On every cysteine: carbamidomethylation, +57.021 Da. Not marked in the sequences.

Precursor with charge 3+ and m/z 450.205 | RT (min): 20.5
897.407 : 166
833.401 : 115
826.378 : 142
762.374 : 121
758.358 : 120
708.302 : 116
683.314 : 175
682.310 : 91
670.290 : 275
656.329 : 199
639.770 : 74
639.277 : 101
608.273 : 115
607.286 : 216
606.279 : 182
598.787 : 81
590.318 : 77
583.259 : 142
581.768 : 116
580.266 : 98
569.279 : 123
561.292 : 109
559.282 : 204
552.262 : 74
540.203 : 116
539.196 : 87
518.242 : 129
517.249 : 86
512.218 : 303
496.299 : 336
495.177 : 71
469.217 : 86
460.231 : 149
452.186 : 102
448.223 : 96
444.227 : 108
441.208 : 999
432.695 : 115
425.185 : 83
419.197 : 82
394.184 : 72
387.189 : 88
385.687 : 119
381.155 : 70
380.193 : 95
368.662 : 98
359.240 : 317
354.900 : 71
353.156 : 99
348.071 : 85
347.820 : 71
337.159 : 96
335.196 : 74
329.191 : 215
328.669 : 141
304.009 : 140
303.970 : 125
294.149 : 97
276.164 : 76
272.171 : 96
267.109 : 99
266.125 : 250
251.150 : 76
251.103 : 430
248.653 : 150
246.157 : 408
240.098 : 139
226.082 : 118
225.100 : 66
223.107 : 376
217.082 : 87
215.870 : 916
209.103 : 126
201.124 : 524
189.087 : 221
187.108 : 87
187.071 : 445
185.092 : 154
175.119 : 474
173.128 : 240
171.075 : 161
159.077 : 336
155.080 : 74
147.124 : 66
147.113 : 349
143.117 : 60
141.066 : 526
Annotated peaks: y1 +K = 147.113, y2 +M[Oxidation] = 294.149, y3 +M = 425.185, y4 +S = 512.218, y5 +A = 583.259, y6 +S = 670.290, y8 +GV = 826.378, y9 +A = 897.407, y12^2 +AGH = 581.768, y13^2 +D = 639.277, b2 +AD = 187.071, b5 +AGH = 452.186, b10^2 = 419.197, y4-64 = 448.223, y8-64 = 762.374, y13-64^2 = 607.286, b3-18 = 240.098, a2 = 159.077
Match: ADAGHAGVSASMM[Oxidation]K - 75%; or ADAGHAGVSASM[Oxidation]MK - 20%
Too few site-determining ions to place the modification firmly.
Precursor neutral mass: 1347.593 Da

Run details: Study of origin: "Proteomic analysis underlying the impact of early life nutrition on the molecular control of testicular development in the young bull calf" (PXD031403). Sample from Bos taurus. Experimental condition: material: testes parenchyma. Digested with trypsin. Run on Q Exactive, fragmented with HCD.